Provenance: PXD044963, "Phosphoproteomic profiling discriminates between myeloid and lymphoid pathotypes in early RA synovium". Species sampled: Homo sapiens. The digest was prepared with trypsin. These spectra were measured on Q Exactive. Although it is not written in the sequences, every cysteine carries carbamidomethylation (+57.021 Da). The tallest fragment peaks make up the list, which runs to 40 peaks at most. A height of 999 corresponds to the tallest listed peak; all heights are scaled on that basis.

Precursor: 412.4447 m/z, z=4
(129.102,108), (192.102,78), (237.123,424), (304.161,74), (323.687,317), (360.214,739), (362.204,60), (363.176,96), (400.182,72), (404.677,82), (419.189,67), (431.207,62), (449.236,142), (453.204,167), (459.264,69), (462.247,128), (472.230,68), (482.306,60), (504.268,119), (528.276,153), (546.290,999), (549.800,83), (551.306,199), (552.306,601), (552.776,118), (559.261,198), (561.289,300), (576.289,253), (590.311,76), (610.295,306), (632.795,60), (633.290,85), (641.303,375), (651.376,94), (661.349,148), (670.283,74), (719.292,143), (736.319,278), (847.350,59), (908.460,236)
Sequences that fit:
1) TYTCNVD(-h2o)HKPSNTK | 85%
2) anything else | 15%
Mods: dehydration on D7
Theoretical neutral mass: 1645.7519 Da
Cleavages seen: 7 of 13
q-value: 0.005
Precursor neutral mass: 1645.750 Da
Identified fragments:
(129.102,108) = y(1)-H2O+, (192.102,78) = ?, (237.123,424) = a(2)+, (304.161,74) = ?, (323.687,317) = ?, (360.214,739) = ?, (362.204,60) = y(3)+, (363.176,96) = int. D(-h2o)HK, (400.182,72) = b(10)+++, (404.677,82) = ?, (419.189,67) = ?, (431.207,62) = ?, (449.236,142) = y(4)+, (453.204,167) = ?, (459.264,69) = ?, (462.247,128) = int. VD(-h2o)HK, (472.230,68) = ?, (482.306,60) = ?, (504.268,119) = y(9)++, (528.276,153) = y(5)-H2O+, (546.290,999) = y(5)+, (549.800,83) = ?, (551.306,199) = ?, (552.306,601) = ?, (552.776,118) = y(10)-NH3++, (559.261,198) = ?, (561.289,300) = y(10)++, (576.289,253) = ?, (590.311,76) = ?, (610.295,306) = ?, (632.795,60) = y(11)-NH3++, (633.290,85) = ?, (641.303,375) = y(11)++, (651.376,94) = ?, (661.349,148) = ?, (670.283,74) = ?, (719.292,143) = ?, (736.319,278) = ?, (847.350,59) = ?, (908.460,236) = y(8)+